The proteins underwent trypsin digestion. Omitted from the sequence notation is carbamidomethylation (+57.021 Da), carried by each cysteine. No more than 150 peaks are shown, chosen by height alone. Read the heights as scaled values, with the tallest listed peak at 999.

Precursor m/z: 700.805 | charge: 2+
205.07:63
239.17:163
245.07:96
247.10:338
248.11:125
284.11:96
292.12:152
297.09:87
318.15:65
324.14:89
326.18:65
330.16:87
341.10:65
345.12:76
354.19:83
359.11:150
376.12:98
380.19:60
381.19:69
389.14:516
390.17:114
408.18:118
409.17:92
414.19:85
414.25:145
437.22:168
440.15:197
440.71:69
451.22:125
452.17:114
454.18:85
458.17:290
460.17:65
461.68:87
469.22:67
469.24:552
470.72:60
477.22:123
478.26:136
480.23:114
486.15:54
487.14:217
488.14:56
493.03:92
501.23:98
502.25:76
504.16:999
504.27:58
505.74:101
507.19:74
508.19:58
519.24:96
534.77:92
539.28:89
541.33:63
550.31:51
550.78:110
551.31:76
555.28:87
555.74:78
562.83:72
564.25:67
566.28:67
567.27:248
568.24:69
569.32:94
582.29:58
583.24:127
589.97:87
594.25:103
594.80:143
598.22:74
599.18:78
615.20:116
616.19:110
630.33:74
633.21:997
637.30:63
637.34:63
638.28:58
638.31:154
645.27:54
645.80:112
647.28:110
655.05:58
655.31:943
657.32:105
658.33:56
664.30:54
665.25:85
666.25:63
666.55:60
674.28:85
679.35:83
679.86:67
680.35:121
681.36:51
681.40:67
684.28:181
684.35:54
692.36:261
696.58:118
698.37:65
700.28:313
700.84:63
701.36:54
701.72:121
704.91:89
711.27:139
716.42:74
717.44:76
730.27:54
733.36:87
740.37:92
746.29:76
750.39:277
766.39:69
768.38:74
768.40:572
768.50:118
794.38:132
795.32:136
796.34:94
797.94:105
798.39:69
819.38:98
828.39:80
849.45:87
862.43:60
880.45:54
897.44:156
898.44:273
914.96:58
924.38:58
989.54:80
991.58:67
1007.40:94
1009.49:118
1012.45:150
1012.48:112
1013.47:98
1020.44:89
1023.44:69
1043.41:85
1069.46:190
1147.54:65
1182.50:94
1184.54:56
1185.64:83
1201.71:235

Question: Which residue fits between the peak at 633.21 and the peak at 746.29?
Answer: The residue matching the gap of 113.08 is leucine or isoleucine (L/I), residue mass 113.08.

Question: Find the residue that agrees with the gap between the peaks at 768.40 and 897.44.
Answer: A residue mass of 129.04, that of glutamate (E), matches the observed gap of 129.04.

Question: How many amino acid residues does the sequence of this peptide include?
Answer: Residue count: 11.

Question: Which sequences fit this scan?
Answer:
#1 (-17.03)-QYNDEIWHLEA	almost certain

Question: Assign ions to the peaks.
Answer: 469.24 = y4, 655.31 = y5, 768.40 = y6, 897.44 = y7, 1012.48 = y8, 389.14 = b3, 504.16 = b4, 633.21 = b5, 746.29 = b6, 1069.46 = b8, 1182.50 = b9, 451.22 = y4-H2O, 637.30 = y5-H2O, 750.39 = y6-H2O, 486.15 = b4-H2O, 487.14 = b4-NH3, 615.20 = b5-H2O, 616.19 = b5-NH3, 583.24 = b9-NH3++, 647.28 = b10-H2O++, 247.10 = a2, 380.19 = internal HLE, 550.31 = internal IWHL, 248.11 = a2 13C, 488.14 = b4-NH3 13C

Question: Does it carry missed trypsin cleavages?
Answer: Count: 0.